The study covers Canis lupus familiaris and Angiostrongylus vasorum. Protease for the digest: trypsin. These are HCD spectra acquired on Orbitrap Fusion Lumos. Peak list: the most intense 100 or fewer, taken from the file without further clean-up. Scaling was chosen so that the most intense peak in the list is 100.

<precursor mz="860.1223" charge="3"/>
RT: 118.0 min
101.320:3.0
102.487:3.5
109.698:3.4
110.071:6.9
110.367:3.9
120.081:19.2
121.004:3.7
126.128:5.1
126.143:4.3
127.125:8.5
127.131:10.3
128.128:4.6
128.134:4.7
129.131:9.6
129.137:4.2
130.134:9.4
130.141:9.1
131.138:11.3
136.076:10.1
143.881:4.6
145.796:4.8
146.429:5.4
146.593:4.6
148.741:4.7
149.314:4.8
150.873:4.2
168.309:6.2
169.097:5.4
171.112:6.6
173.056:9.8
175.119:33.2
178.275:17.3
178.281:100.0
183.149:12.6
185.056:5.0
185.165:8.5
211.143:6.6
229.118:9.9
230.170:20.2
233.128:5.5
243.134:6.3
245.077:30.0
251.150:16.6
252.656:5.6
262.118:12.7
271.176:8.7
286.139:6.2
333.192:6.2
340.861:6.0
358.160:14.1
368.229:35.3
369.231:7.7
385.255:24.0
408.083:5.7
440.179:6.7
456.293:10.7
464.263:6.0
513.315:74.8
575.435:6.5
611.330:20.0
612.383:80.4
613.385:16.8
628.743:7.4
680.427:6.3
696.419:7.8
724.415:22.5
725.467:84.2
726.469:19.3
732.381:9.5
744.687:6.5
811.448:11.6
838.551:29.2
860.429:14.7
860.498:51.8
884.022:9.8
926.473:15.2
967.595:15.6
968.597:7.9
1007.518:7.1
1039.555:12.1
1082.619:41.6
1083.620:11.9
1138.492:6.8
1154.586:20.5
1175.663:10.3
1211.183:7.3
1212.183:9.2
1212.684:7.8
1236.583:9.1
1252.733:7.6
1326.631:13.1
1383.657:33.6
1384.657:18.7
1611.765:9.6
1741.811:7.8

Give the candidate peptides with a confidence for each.
FGGVLHLSDLDGDGLDEIIVGAPLR, probability 0.99

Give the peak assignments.
110.071 = imm(H); 120.081 = imm(F); 126.128 = reporter ion; 127.125 = reporter ion; 127.131 = reporter ion; 128.128 = reporter ion; 128.134 = reporter ion; 129.131 = reporter ion; 129.137 = reporter ion; 130.134 = reporter ion; 130.141 = reporter ion; 131.138 = reporter ion; 169.097 = internal AP; 171.112 = internal GL; 173.056 = internal DG; 175.119 = y1; 183.149 = internal PL-CO; 211.143 = internal PL; 229.118 = internal DL; 243.134 = internal EI; 245.077 = internal DE; 251.150 = internal LH; 262.118 = b3; 271.176 = y2-NH3; 286.139 = internal LDG; 358.160 = internal LDE; 368.229 = y3-NH3; 369.231 = y3-NH3 M+1; 385.255 = y3; 456.293 = y4; 513.315 = y5; 611.330 = b6; 612.383 = y6; 613.385 = y6 M+1; 696.419 = a7; 724.415 = b7; 725.467 = y7; 726.469 = y7 M+1; 811.448 = b8; 838.551 = y8; 926.473 = b9; 967.595 = y9; 968.597 = y9 M+1; 1039.555 = b10; 1082.619 = y10; 1083.620 = y10 M+1; 1154.586 = b11; 1252.733 = y12; 1326.631 = b13; 1383.657 = b14; 1384.657 = b14 M+1; 1611.765 = b16

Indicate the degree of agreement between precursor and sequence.
The calculated value is m/z 860.1219, and the resulting error is +0.5 ppm.